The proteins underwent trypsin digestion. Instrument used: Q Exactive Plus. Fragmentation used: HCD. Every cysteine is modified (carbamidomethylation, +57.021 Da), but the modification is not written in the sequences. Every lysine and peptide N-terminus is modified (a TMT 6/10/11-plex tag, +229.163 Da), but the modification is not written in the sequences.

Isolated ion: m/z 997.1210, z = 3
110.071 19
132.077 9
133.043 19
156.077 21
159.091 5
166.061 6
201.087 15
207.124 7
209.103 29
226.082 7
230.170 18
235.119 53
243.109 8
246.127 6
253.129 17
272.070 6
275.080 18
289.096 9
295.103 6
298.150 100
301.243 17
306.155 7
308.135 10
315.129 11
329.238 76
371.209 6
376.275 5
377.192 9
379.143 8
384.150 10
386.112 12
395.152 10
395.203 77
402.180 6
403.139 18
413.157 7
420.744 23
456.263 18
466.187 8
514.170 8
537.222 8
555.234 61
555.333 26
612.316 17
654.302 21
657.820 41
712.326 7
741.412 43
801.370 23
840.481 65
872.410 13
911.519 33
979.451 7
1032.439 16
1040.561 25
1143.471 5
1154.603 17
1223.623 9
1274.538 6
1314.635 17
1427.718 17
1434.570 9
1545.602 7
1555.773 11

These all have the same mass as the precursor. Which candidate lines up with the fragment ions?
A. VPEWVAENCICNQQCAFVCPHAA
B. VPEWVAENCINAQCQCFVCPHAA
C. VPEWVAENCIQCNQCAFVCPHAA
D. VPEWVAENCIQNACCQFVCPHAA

C; VPEWVAENCIQCNQCAFVCPHAA.

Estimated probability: 0.99
Annotation: 110.071 Imm-H | 133.043 Imm-C(cam) | 159.091 Imm-W | 201.087 int(AE) | 207.124 int(PH-CO) | 209.103 int(HA) | 230.170 cleaved tag | 235.119 int(PH) | 243.109 int(NQ) | 275.080 int(NC) | 289.096 int(QC) | 298.150 y3 | 301.243 a1 | 306.155 int(PHA) | 315.129 int(AEN) | 329.238 b1 | 377.192 y4-H2O | 379.143 int(CAF) | 395.152 int(CPH) | 395.203 y4 | 402.180 int(CIQ) | 403.139 int(QCN) | 466.187 int(CPHA) | 555.234 y5 | 555.333 b3 | 654.302 y6 | 712.326 int(PEWVAE) | 741.412 b4 | 801.370 y7 | 840.481 b5 | 872.410 y8 | 911.519 b6 | 1032.439 y9 | 1040.561 b7 | 1143.471 y10-NH3 | 1154.603 b8 | 1274.538 y11 | 1314.635 b9 | 1427.718 b10 | 1434.570 y12 | 1545.602 y13-NH3 | 1555.773 b11